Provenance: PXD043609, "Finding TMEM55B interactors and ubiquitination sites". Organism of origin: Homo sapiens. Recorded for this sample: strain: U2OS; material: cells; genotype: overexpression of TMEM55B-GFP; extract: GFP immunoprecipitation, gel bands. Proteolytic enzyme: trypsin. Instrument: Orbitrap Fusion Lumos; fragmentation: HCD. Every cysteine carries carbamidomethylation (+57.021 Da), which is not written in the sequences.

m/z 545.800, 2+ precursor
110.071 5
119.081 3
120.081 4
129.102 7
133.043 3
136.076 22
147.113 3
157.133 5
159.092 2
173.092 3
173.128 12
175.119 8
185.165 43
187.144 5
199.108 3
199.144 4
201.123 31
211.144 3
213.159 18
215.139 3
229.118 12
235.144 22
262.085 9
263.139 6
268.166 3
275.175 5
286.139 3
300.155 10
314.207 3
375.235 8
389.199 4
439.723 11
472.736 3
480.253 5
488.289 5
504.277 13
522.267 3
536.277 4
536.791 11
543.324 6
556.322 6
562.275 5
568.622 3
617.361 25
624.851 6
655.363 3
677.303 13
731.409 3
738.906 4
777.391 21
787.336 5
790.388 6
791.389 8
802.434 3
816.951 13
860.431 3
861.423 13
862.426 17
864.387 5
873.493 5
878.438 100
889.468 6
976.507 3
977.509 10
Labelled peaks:
175.119 y(1) +R
375.235 y(3) +SL
504.277 y(4) +E
617.361 y(5) +L
777.391 y(6) +C
389.199 y(6)^2
878.438 y(7) +T
439.723 y(7)^2
977.509 y(8) +V
213.159 b(2) +LV
314.207 b(3) +T
860.431 y(7)-H2O
480.253 y(8)-H2O^2
185.165 a(2)
536.791 precursor-H2O^2
173.128 int(VT-CO)
201.123 int(VT)
262.085 int(TC)
133.043 immonium C(cam)
Candidate peptides: {"LVTCLESLR": "99%"}
Elemental formula: C46H83N13O15S
Theoretical neutral mass: 1089.5852 Da
Share of listed intensity explained: 55%
Cleavages seen: 7 of 8
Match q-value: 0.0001
From protein: Protein diaphanous homolog 3 (DIAPH3, Q9NSV4)
Protein positions: 192-200
Protein's organism: Homo sapiens
Precursor neutral mass: 1089.585 Da
Order not fixed by the main ion series: S7-L8